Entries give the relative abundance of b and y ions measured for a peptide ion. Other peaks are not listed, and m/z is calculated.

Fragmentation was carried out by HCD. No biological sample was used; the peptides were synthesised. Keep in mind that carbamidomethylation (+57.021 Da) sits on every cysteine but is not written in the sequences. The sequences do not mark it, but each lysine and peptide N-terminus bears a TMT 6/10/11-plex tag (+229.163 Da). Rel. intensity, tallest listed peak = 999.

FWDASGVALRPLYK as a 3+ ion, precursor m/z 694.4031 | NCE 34
- 375.242   90 = y4 2+
- 376.276   290 = y1
- 377.239   240 = b1
- 539.339   120 = y2
- 563.318   70 = b2
- 652.423   40 = y3
- 666.867   450 = b10 2+
- 678.345   509 = b3
- 702.432   999 = y11 2+
- 749.476   649 = y4
- 759.946   140 = y12 2+
- 852.985   400 = y13 2+
- 893.435   110 = b6
- 992.504   130 = b7
- 1063.541   130 = b8

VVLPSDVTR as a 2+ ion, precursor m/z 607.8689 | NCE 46
- 175.119   959 = y1
- 276.167   150 = y2
- 329.239   999 = b1
- 375.235   629 = y3
- 428.307   809 = b2
- 490.262   40 = y4
- 541.391   430 = b3
- 577.294   20 = y5
- 674.347   120 = y6
- 725.476   20 = b5
- 787.431   40 = y7
- 840.503   120 = b6
- 886.499   60 = y8
- 1040.619   20 = b8

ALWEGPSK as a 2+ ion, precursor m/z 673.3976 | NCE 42
- 301.207   999 = b1
- 376.276   220 = y1
- 414.291   789 = b2
- 463.308   60 = y2
- 560.361   330 = y3
- 600.371   440 = b3
- 617.382   729 = y4
- 729.413   340 = b4
- 746.425   320 = y5
- 786.435   120 = b5
- 932.504   220 = y6
- 1045.588   100 = y7

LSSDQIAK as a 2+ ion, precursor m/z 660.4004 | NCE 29
- 343.254   470 = b1
- 376.276   360 = y1
- 430.286   170 = b2
- 447.313   350 = y2
- 560.397   50 = y3
- 632.345   999 = b4
- 688.456   809 = y4
- 760.404   180 = b5
- 803.482   70 = y5
- 873.488   210 = b6
- 890.514   190 = y6
- 944.525   270 = b7
- 977.547   589 = y7

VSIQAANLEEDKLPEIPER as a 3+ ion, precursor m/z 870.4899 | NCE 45
- 175.119   979 = y1
- 304.162   50 = y2
- 322.174   20 = y5 2+
- 329.239   659 = b1
- 401.214   619 = y3
- 416.271   999 = b2
- 514.298   719 = y4
- 529.355   569 = b3
- 605.871   160 = y8 2+
- 643.341   40 = y5
- 657.413   759 = b4
- 663.385   30 = y9 2+
- 727.906   20 = y10 2+
- 728.450   480 = b5
- 740.394   569 = y6
- 799.488   250 = b6
- 853.478   150 = y7
- 878.996   40 = b12 2+
- 913.530   310 = b7
- 935.538   20 = b13 2+
- 941.510   80 = y14 2+
- 1026.615   60 = b8
- 1153.654   20 = b17 2+
- 1155.657   70 = b9
- 1210.736   180 = y8
- 1284.700   30 = b10
- 1325.763   40 = y9
- 1399.727   80 = b11
- 1454.805   30 = y10
- 1583.848   40 = y11
- 1696.932   20 = y12

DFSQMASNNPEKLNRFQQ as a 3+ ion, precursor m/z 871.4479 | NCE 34
- 147.076   120 = y1
- 275.135   40 = y2
- 345.197   899 = b1
- 422.203   20 = y3
- 492.266   310 = b2
- 578.305   160 = y4
- 579.298   330 = b3
- 581.848   260 = y7 2+
- 692.347   200 = y5
- 694.896   470 = y9 2+
- 707.356   999 = b4
- 751.917   110 = y10 2+
- 805.432   180 = y6
- 808.939   50 = y11 2+
- 838.397   480 = b5
- 852.455   100 = y12 2+
- 887.974   100 = y13 2+
- 904.456   100 = b12 2+
- 909.434   370 = b6
- 953.494   60 = y14 2+
- 960.998   40 = b13 2+
- 996.466   160 = b7
- 1017.523   30 = y15 2+
- 1018.020   110 = b14 2+
- 1061.039   60 = y16 2+
- 1110.509   130 = b8
- 1134.573   100 = y17 2+
- 1162.689   100 = y7
- 1224.552   140 = b9
- 1291.732   50 = y8
- 1388.785   260 = y9
- 1450.647   40 = b11
- 1502.828   40 = y10
- 1616.871   40 = y11
- 1703.903   60 = y12
- 1774.940   30 = y13